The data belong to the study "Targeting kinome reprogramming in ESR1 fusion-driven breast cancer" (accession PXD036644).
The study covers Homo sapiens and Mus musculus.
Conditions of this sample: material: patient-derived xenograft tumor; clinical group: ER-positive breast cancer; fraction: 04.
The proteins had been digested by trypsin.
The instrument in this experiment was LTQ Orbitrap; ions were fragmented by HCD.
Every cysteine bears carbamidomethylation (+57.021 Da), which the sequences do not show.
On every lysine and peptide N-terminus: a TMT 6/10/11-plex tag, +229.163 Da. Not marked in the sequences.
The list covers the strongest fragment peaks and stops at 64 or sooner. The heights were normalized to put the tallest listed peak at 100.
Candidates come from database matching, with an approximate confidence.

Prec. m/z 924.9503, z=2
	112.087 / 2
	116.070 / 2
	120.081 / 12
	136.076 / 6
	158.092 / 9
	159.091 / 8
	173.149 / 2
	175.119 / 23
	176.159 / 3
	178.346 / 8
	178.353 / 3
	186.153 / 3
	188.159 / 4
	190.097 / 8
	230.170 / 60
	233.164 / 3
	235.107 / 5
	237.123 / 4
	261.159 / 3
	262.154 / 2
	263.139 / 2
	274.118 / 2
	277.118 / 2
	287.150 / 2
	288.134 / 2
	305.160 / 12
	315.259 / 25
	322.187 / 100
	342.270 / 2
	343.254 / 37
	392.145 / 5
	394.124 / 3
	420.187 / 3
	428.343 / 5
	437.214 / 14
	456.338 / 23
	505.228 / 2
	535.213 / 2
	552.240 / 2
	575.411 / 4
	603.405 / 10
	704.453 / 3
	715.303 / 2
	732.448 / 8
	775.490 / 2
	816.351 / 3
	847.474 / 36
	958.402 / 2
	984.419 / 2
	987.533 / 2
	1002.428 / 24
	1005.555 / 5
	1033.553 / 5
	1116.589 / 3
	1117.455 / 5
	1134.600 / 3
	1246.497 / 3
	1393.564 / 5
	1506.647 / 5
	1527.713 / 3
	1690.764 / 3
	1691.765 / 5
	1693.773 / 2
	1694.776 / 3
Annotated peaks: [(175.119, "y1+ +R"), (322.187, "y2+ +F"), (437.214, "y3+ +D"), (552.240, "y4+ +D"), (715.303, "y5+ +Y"), (816.351, "y6+ +T"), (1002.428, "y7+ +W"), (1117.455, "y8+ +D"), (1246.497, "y9+ +E"), (1393.564, "y10+ +F"), (1506.647, "y11+ +L"), (343.254, "b1+ +L"), (456.338, "b2+ +L"), (603.405, "b3+ +F"), (732.448, "b4+ +E"), (847.474, "b5+ +D"), (1033.553, "b6+ +W"), (1134.600, "b7+ +T"), (1527.713, "b10+ +YDD"), (158.092, "y1-NH3+"), (305.160, "y2-NH3+"), (420.187, "y3-NH3+"), (535.213, "y4-NH3+"), (984.419, "y7-H2O+"), (1116.589, "b7-H2O+"), (315.259, "a1+"), (428.343, "a2+"), (575.411, "a3+"), (704.453, "a4+"), (1005.555, "a6+"), (233.164, "int(LF-CO)"), (261.159, "int(LF)"), (277.118, "int(FE)"), (288.134, "int(WT)"), (392.145, "int(FED)"), (394.124, "int(YDD)"), (505.228, "int(LFED)"), (112.087, "Imm-R-NH3"), (120.081, "Imm-F"), (136.076, "Imm-Y"), (159.091, "Imm-W"), (230.170, "cleaved tag")]
Peptide call: LLFEDWTYDDFR
Match confidence: 0.99
PTMs: only the fixed ones
Chemical formula: C85[13C]4H122N17[15N]O25
Calculated mass: 1847.8933 Da
Precursor mass error: -3.9 ppm
Cleavages seen: 11 of 11
Precursor neutral mass: 1847.886 Da
Order not fixed by the main ion series: none